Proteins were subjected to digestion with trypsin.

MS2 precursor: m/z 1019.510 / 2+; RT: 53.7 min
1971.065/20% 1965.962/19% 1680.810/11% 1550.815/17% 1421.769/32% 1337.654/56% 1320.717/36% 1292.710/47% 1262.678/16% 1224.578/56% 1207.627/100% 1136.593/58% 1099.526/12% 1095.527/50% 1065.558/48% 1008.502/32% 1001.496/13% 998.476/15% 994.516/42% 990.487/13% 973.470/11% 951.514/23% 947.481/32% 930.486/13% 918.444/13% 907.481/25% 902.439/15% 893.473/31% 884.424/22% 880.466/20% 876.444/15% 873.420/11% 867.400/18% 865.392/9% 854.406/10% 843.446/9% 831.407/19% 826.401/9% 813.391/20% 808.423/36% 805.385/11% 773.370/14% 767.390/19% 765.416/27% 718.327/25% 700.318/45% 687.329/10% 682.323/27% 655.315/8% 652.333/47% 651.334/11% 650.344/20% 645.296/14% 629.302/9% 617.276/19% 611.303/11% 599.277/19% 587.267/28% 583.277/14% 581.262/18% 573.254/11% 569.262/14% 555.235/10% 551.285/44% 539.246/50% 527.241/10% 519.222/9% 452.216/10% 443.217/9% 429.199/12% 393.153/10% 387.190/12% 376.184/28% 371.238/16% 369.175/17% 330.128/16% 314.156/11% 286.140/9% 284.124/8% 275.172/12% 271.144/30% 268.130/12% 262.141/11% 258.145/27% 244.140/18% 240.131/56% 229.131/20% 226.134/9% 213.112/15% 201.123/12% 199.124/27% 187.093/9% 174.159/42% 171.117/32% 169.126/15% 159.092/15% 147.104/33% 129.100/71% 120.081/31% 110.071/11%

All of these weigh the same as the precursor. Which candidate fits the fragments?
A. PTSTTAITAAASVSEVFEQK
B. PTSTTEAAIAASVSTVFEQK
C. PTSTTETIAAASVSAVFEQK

C = PTSTTETIAAASVSAVFEQK. The number of matched b and y ions is 6 for A, 8 for B and 19 for C.

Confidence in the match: 90%
Peak labels:
immonium F	120.081
a3	258.145
b3-18	268.130
y2	275.172
b3	286.140
b4-18	369.175
int(VFE)	376.184
b4	387.190
y4	551.285
b6-18	599.277
b6	617.276
y5	650.344
b7-18	700.318
b7	718.327
y15-17(2+)	767.390
y7	808.423
b8-18	813.391
b8	831.407
b9-18	884.424
b9	902.439
y8	907.481
b10	973.470
y9	994.516
y10	1065.558
y11	1136.593
y12	1207.627
y13	1320.717
y14	1421.769
y15	1550.815